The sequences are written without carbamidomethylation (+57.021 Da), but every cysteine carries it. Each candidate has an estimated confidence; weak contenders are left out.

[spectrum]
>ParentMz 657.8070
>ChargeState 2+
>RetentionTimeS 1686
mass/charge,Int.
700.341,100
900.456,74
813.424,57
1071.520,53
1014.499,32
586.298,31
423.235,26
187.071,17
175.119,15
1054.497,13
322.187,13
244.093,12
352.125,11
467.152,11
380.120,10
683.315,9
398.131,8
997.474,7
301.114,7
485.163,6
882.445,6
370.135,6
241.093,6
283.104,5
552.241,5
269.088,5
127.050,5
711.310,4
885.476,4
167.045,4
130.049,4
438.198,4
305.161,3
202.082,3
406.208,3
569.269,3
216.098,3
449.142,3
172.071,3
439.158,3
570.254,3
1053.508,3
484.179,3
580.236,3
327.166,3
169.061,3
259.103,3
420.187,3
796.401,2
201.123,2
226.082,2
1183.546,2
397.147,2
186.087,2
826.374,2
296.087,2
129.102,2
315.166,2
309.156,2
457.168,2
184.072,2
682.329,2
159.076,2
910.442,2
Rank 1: GGEGNSINYTFR
Confidence: 99%
Elemental formula: C56H83N17O20; Calculated monoisotopic mass: 1313.6000 Da; Intensity explained: 85%; Cleavages seen: 9 of 11; Stretches of unproven order: G1-E3
Explained peaks:
y5 700.341
y7 900.456
y6 813.424
y9 1071.520
y8 1014.499
y4 586.298
y3 423.235
int GE 187.071
y1 175.119
y9-NH3 1054.497
y2 322.187
b3 244.093
y5-NH3 683.315
b5-NH3 398.131
y8-NH3 997.474
b4 301.114
b6-NH3 485.163
y7-H2O 882.445
int GNS-H2O 241.093
b4-H2O 283.104
b8-H2O 711.310
y2-NH3 305.161
int NS 202.082
y3-NH3 406.208
y4-NH3 569.269
a3 216.098
int GN 172.071
y9-H2O 1053.508
b6-H2O 484.179
int GE-H2O 169.061
int GNS 259.103
y6-NH3 796.401
int SI 201.123
b3-H2O 226.082
y10-NH3 1183.546
b5-H2O 397.147
int NSI 315.166
int NS-H2O 184.072
y5-H2O 682.329
int GE-CO 159.076

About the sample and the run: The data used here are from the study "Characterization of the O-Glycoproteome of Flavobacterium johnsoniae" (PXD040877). This one is from Flavobacterium johnsoniae UW101. Proteins were cut into peptides with trypsin. Instrument for these spectra: Orbitrap Fusion Lumos.